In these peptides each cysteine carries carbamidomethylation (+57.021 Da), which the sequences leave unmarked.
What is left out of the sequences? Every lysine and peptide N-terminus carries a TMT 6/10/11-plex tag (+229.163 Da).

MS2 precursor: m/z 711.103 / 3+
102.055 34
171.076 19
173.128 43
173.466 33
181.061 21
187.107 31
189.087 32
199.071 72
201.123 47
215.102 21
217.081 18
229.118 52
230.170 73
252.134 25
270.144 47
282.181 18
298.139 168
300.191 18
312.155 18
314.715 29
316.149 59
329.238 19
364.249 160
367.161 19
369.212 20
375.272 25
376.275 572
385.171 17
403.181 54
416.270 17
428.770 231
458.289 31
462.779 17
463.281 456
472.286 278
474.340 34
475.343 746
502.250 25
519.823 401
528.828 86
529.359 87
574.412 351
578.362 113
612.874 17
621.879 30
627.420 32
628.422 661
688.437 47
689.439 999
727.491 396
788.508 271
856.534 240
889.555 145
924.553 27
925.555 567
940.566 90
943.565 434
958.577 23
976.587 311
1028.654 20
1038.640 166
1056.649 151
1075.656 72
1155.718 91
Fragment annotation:
  102.055 imm E
  171.076 internal ST-H2O
  173.128 internal SL-CO
  187.107 internal VS
  189.087 internal ST
  199.071 internal ES-H2O
  201.123 internal SL
  215.102 internal VD
  217.081 internal ES
  229.118 internal VE
  230.170 cleaved tag
  282.181 internal SLV-H2O
  298.139 internal VES-H2O
  300.191 internal SLV
  316.149 internal VES
  329.238 b1
  376.275 y1
  403.181 internal STVD
  416.270 b2
  475.343 y2
  529.359 b3
  574.412 y3
  628.422 b4
  689.439 y4
  727.491 b5
  788.508 y5
  856.534 b6
  889.555 y6
  925.555 b7-H2O
  943.565 b7
  958.577 y7-H2O
  976.587 y7
  1028.654 a8
  1038.640 b8-H2O
  1056.649 b8
  1075.656 y8
  1155.718 b9
Ranking:
1. VSLVVESLVSTVDVVK	99%
Modifications: only the fixed ones
Formula: C91[13C]8H173N19[15N]2O29
Backbone bonds with an ion: 15 of 15
Taxon: Chaetomium thermophilum

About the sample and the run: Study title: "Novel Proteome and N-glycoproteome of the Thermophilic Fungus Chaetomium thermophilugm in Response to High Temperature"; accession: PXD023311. Sample species: Thermochaetoides thermophila. Sample conditions: strain: CGMCC 3.17990; material: mycelium; medium: CCM medium; time: 3 days growth; temperature: 30, 50 and 55 °C mixed in one TMT set; fraction: 18. The protease used was trypsin. Fragmentation: HCD; instrument: Q Exactive Plus.